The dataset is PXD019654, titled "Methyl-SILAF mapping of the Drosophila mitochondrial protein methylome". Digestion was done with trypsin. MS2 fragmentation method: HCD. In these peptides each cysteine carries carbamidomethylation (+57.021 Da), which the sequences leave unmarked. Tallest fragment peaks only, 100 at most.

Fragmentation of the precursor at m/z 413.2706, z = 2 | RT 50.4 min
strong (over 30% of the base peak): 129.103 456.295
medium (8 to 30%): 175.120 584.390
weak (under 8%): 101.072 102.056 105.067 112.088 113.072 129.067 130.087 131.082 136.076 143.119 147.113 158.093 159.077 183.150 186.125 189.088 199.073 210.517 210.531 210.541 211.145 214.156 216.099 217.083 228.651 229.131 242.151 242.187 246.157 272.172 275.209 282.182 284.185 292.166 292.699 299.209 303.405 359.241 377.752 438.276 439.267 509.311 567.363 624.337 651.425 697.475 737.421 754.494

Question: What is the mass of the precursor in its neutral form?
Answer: Using (m/z − 1.00728) × 2, the mass is 824.527 Da.

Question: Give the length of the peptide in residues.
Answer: It has 8 residues.

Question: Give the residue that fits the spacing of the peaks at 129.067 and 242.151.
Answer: The peaks are 113.084 apart, matching leucine or isoleucine (L/I) with residue mass 113.084.

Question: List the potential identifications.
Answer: {"AGIKPLAR": 0.99}

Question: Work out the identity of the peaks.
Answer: 101.072 [a2]; 112.088 [imm. R-17]; 129.067 [b2]; 158.093 [y1-17]; 175.120 [y1]; 183.150 [internal PL-28]; 211.145 [internal PL]; 214.156 [a3]; 228.651 [y4^2+]; 229.131 [y2-17]; 242.151 [b3]; 242.187 [internal IK]; 246.157 [y2]; 282.182 [b6-17^2+]; 284.185 [y5-17^2+]; 292.699 [y5^2+]; 299.209 [internal GIK]; 359.241 [y3]; 377.752 [y7^2+]; 439.267 [y4-17]; 456.295 [y4]; 567.363 [y5-17]; 584.390 [y5]; 651.425 [b7]; 697.475 [y6]; 754.494 [y7]
Probable second peptide in the scan: ASQSEIDAYKK (3+), giving 147.113 [y1]; 159.077 [b2]; 275.209 [y2]; 438.276 [y3]; 509.311 [y4]; 624.337 [y5]; 737.421 [y6]